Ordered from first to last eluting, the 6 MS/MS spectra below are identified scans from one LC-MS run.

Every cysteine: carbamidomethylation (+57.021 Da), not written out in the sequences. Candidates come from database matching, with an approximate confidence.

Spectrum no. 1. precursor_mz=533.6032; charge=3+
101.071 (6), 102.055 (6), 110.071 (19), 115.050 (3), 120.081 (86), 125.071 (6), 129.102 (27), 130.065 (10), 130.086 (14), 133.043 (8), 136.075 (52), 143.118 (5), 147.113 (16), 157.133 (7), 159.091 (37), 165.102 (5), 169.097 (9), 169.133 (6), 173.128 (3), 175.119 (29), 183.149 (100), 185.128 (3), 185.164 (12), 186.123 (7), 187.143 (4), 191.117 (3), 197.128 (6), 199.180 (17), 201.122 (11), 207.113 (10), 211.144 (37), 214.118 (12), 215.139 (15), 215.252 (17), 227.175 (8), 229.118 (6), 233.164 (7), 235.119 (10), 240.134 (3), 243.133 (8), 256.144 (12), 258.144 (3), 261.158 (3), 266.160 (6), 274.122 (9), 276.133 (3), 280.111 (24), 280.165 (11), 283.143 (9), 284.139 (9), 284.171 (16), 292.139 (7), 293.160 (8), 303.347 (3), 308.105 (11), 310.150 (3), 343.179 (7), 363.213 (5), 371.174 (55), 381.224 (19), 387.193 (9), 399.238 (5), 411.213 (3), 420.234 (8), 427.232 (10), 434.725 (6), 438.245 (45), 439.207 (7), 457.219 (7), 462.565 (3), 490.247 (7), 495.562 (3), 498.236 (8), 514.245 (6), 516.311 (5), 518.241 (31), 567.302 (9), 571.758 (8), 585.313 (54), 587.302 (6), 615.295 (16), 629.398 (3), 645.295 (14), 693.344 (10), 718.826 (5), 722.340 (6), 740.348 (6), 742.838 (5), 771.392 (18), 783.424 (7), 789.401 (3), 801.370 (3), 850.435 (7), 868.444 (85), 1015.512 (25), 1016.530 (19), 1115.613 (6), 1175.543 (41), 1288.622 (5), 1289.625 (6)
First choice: GGVPICFPWFGPHK
Conf.: 99%
Could also be: none
Fragment annotation: 110.071 = imm. H; 115.050 = b2; 120.081 = imm. F; 129.102 = y1-H2O; 130.086 = y1-NH3; 133.043 = imm. C(cam); 147.113 = y1; 159.091 = imm. W; 186.123 = a3; 191.117 = y3++; 214.118 = b3; 266.160 = y2-H2O; 284.171 = y2; 292.139 = int(GPH); 293.160 = y5++; 363.213 = y3-H2O; 371.174 = int(PIC); 381.224 = y3; 420.234 = y4-H2O; 434.725 = y7++; 438.245 = y4; 439.207 = int(FGPH); 462.565 = y11+++; 518.241 = int(PICF); 585.313 = y5; 615.295 = int(PICFP); 693.344 = y11++; 722.340 = int(PWFGPH); 771.392 = y6; 801.370 = int(PICFPW); 868.444 = y7; 1015.512 = y8; 1175.543 = y9; 1288.622 = y10; 1289.625 = y10 iso1

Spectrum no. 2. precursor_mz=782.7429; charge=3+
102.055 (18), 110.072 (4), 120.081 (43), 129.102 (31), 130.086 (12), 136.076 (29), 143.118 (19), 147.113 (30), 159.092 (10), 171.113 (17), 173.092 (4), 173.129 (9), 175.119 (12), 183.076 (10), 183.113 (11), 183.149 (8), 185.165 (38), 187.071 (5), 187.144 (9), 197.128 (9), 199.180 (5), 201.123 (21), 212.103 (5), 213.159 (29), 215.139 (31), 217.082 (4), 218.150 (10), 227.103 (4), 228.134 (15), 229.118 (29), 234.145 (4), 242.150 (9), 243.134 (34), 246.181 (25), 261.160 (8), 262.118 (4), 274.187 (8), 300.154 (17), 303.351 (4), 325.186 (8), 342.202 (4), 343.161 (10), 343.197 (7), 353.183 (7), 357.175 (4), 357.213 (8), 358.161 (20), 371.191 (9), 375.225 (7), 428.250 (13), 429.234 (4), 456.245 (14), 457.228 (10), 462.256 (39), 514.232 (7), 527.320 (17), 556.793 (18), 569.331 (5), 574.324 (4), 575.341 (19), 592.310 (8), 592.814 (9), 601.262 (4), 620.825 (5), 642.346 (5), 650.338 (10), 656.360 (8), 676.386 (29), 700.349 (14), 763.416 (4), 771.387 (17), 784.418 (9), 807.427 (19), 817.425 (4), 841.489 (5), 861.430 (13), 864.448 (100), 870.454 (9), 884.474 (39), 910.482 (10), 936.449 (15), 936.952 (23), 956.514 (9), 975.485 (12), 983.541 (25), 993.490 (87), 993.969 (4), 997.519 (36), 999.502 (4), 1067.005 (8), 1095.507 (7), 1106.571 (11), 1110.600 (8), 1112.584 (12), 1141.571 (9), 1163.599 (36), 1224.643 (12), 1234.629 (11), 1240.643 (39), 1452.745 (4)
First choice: LEDVKDALVEAGIEGMTISEVK
Conf.: 99%
Could also be: none
Fragment annotation: 102.055 = imm. E; 129.102 = y1-H2O; 130.086 = y1-NH3; 143.118 = int(GI-CO); 147.113 = y1; 171.113 = int(GI); 173.129 = int(IS-CO); 183.113 = int(IS-H2O); 185.165 = int(LV-CO); 187.071 = int(DA); 201.123 = int(IS); 213.159 = int(LV); 215.139 = a2; 217.082 = int(SE); 229.118 = int(VE); 242.150 = int(AGI); 243.134 = b2; 246.181 = y2; 300.154 = int(DAL); 342.202 = int(LVE); 343.197 = int(DVK); 357.175 = int(VEAG); 357.213 = y3-H2O; 358.161 = b3; 371.191 = int(EAGI); 375.225 = y3; 428.250 = int(KDAL); 429.234 = a4; 457.228 = b4; 462.256 = y4; 556.793 = b10++; 575.341 = y5; 592.310 = b11++; 592.814 = b11++ iso1; 620.825 = b12++; 676.386 = y6; 700.349 = b6; 771.387 = b7; 807.427 = y7; 864.448 = y8; 884.474 = b8; 975.485 = y9-H2O; 983.541 = b9; 993.490 = y9; 1106.571 = y10; 1112.584 = b10; 1163.599 = y11; 1234.629 = y12; 1240.643 = b12

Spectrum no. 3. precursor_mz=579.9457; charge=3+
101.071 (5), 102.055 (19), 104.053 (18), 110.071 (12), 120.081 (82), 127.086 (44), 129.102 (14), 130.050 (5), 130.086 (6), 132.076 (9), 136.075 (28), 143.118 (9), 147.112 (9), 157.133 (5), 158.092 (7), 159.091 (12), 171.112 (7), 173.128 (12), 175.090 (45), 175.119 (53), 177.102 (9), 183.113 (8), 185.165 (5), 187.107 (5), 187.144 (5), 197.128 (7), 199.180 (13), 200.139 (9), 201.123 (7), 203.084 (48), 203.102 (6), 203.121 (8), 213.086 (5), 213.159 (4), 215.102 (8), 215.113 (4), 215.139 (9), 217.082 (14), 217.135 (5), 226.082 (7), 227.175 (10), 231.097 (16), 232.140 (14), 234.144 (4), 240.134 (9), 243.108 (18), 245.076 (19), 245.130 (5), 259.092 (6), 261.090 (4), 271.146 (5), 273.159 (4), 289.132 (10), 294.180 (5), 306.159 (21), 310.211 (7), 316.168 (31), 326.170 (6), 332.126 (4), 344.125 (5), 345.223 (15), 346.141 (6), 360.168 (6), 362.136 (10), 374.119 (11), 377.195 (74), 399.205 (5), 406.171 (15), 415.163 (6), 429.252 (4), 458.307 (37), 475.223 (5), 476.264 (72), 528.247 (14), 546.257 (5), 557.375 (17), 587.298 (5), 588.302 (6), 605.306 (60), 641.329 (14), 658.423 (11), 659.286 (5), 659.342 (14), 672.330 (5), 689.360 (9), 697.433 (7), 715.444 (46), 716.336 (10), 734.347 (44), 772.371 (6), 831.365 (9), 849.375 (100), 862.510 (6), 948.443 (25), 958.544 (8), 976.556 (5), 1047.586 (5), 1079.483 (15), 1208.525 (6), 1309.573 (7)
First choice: AMLLTEMVDEEVAMR
Conf.: 99%
Could also be: none
Fragment annotation: 102.055 = imm. E; 104.053 = imm. M; 143.118 = int(VA-CO); 158.092 = y1-NH3; 171.112 = int(VA); 175.090 = a2; 175.119 = y1; 187.107 = int(VD-CO); 187.144 = int(LT-CO); 197.128 = int(LT-H2O); 199.180 = int(LL-CO); 203.084 = b2; 203.102 = int(TE-CO); 213.086 = int(TE-H2O); 215.102 = int(VD); 215.139 = int(LT); 217.082 = int(DE-CO); 217.135 = int(ML-CO); 227.175 = int(LL); 231.097 = int(TE); 245.076 = int(DE); 245.130 = int(ML); 259.092 = int(EE); 261.090 = int(EM); 289.132 = y2-NH3; 306.159 = y2; 316.168 = b3; 344.125 = int(TEM-H2O); 346.141 = int(MVD); 360.168 = y3-NH3; 362.136 = int(TEM); 374.119 = int(DEE); 377.195 = y3; 429.252 = b4; 475.223 = int(LTEM); 476.264 = y4; 587.298 = y5-H2O; 605.306 = y5; 641.329 = b6-H2O; 659.342 = b6; 716.336 = y6-H2O; 734.347 = y6; 772.371 = b7-H2O; 831.365 = y7-H2O; 849.375 = y7; 948.443 = y8; 1079.483 = y9; 1208.525 = y10; 1309.573 = y11

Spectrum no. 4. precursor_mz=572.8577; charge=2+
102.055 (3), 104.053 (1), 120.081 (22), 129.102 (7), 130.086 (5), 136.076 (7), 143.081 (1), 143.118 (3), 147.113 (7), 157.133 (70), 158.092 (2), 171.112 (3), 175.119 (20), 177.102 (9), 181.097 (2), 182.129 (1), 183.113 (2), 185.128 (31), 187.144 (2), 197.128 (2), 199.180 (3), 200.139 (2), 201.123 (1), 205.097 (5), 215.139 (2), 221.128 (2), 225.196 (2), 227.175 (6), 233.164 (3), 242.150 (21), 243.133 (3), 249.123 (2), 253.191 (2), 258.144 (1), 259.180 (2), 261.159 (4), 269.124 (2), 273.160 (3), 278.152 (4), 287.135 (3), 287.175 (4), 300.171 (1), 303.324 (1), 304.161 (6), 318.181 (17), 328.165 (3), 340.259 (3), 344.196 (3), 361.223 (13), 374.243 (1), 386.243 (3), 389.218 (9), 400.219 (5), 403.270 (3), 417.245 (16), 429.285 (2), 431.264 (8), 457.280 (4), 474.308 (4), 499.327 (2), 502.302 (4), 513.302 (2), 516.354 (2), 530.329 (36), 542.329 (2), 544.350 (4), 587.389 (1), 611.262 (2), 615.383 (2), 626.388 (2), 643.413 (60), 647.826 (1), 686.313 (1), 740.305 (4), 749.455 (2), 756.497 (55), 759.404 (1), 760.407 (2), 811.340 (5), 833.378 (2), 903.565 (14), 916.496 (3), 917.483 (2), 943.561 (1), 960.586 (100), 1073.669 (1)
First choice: ALGFLLILER
Conf.: 99%
Could also be: none
Fragment annotation: 102.055 = imm. E; 120.081 = imm. F; 143.118 = int(LG-CO); 157.133 = a2; 158.092 = y1-NH3; 171.112 = int(LG); 175.119 = y1; 177.102 = int(GF-CO); 185.128 = b2; 199.180 = int(LL-CO); 205.097 = int(GF); 215.139 = int(LE-CO); 227.175 = int(LL); 233.164 = int(FL-CO); 242.150 = b3; 243.133 = int(LE); 261.159 = int(FL); 287.135 = y2-NH3; 304.161 = y2; 318.181 = int(LGF); 340.259 = int(LLI); 361.223 = a4; 374.243 = int(FLL); 389.218 = b4; 400.219 = y3-NH3; 417.245 = y3; 431.264 = int(LGFL); 474.308 = a5; 502.302 = b5; 513.302 = y4-NH3; 530.329 = y4; 587.389 = a6; 615.383 = b6; 626.388 = y5-NH3; 643.413 = y5; 756.497 = y6; 903.565 = y7; 943.561 = y8-NH3; 960.586 = y8; 1073.669 = y9

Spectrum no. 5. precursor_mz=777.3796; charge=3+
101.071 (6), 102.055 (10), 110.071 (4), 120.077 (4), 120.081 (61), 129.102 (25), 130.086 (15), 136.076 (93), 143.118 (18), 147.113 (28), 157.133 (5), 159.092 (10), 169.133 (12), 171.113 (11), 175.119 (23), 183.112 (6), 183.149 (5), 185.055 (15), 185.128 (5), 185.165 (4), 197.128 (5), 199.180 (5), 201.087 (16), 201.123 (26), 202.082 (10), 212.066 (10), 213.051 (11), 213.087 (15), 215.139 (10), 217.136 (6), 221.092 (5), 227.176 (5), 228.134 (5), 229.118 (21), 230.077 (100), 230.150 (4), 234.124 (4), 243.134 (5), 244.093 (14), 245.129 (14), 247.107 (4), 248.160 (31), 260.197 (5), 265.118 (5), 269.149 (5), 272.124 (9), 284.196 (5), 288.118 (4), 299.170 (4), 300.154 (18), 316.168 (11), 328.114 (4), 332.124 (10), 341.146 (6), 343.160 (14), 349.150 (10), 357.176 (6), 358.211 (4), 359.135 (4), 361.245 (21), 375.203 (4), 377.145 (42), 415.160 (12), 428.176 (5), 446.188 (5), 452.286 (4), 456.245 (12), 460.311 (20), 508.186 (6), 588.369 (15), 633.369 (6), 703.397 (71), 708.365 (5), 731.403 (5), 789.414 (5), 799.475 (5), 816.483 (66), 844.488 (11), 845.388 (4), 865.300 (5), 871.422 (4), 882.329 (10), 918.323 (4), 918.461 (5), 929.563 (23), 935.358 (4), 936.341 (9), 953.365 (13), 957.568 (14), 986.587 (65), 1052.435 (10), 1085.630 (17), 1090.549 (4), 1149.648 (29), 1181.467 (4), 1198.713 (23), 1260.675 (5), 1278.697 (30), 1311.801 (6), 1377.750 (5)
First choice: DNFMSSAEAVEYGLIDQVLTK
Conf.: 99%
Could also be: none
Fragment annotation: 101.071 = imm. Q; 102.055 = imm. E; 120.081 = imm. F; 129.102 = y1-H2O; 130.086 = y1-NH3; 136.076 = imm. Y; 143.118 = int(AV-CO); 147.113 = y1; 171.113 = int(AV); 197.128 = int(LT-H2O); 199.180 = int(LI-CO); 201.087 = int(AE); 201.123 = int(VE-CO); 202.082 = a2; 212.066 = b2-H2O; 213.051 = b2-NH3; 215.139 = int(LT); 221.092 = int(YG); 227.176 = int(LI); 228.134 = int(QV); 229.118 = int(VE); 230.077 = b2; 230.150 = y2-H2O; 244.093 = int(DQ); 248.160 = y2; 272.124 = int(AEA); 284.196 = int(GLI); 288.118 = int(SAE); 300.154 = int(EAV); 343.160 = int(DQV); 349.150 = a3; 357.176 = int(IDQ); 359.135 = b3-H2O; 361.245 = y3; 377.145 = b3; 456.245 = int(IDQV); 460.311 = y4; 508.186 = b4; 588.369 = y5; 703.397 = y6; 816.483 = y7; 865.300 = b8-NH3; 882.329 = b8; 929.563 = y8; 935.358 = b9-H2O; 936.341 = b9-NH3; 953.365 = b9; 986.587 = y9; 1052.435 = b10; 1149.648 = y10; 1181.467 = b11; 1260.675 = y11-H2O; 1278.697 = y11; 1377.750 = y12

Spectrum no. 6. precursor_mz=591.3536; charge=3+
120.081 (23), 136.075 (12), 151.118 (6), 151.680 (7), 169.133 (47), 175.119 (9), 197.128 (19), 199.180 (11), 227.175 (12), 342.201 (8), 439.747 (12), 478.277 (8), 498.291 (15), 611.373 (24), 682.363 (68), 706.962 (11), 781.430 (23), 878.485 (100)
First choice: ILDVVALAVPVGFVFGR
Conf.: 99%
Could also be: none
Fragment annotation: 120.081 = imm. F; 169.133 = int(VP-CO); 175.119 = y1; 197.128 = int(VP); 199.180 = a2; 227.175 = b2; 342.201 = b3; 439.747 = y8++; 478.277 = y4; 611.373 = b6; 682.363 = y6; 781.430 = y7; 878.485 = y8

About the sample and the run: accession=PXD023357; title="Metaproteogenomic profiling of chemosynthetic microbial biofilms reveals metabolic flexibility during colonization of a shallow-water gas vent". Enzyme used for proteolysis: trypsin.